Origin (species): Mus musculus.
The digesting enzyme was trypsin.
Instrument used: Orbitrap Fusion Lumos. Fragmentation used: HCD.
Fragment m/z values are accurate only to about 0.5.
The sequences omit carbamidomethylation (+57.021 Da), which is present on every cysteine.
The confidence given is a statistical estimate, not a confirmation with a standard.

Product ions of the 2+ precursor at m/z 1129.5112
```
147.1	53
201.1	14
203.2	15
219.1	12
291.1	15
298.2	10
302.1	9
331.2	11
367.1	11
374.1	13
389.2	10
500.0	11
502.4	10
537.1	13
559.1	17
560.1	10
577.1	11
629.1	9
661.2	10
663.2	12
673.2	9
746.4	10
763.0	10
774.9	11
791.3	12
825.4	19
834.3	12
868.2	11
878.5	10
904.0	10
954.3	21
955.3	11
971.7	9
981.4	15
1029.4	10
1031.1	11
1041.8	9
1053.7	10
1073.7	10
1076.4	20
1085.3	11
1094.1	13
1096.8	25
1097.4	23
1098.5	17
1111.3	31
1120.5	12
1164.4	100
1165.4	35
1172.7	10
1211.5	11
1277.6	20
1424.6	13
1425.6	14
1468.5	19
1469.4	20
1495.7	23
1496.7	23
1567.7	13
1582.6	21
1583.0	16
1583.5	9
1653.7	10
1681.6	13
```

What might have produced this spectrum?
VSECEASAM[+15.9949]LPLECQYLNK, 0.99

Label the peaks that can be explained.
1164.4 -> y9 | 147.1 -> y1 | 1165.4 -> y9 isotope | 1495.7 -> y12 | 1496.7 -> y12 isotope | 954.3 -> y7 | 1582.6 -> y13 | 1277.6 -> y10 | 1076.4 -> b10-18 | 825.4 -> y6 | 981.4 -> b9 | 1425.6 -> y11 isotope | 1424.6 -> y11 | 537.1 -> y4 | 374.1 -> y3 | 834.3 -> b8 | 1120.5 -> prec-18^2 | 577.1 -> a5 | 955.3 -> y7 isotope | 1653.7 -> y14

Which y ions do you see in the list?
y1, y3, y4, y6, y7, y9, y10, y11, y12, y13 and y14.